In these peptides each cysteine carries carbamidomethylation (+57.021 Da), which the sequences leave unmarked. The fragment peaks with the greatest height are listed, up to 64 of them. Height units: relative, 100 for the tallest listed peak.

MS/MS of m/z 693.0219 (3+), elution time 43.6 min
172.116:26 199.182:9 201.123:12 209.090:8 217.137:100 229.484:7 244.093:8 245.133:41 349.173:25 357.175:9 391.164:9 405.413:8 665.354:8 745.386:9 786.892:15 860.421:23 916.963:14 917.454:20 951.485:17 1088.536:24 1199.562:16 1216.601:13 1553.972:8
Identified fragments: 349.173 (y3 +SDK), 951.485 (y8), 1088.536 (y9 +H), 1216.601 (y10 +Q), 665.354 (y11++ +L), 786.892 (y13++ +NE), 860.421 (y14++ +F), 916.963 (y15++ +I), 245.133 (b2 +ML), 1199.562 (y10-NH3), 217.137 (a2), 201.123 (internal-IS), 244.093 (internal-NE), 357.175 (internal-NEL), 391.164 (internal-FNE)
Peptide: MLIFNELQHLDNFISDK
Probability correct: 0.99
Formula: C94H145N23O28S
Share of listed intensity explained: 78%
Bond coverage: 8 of 16
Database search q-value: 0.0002
Measured neutral mass: 2076.044 Da
Termini: one end was not made by the enzyme

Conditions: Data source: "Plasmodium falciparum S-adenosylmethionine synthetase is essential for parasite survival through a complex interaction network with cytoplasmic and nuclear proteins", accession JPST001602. Cleavage enzyme: trypsin. Fragmentation: HCD.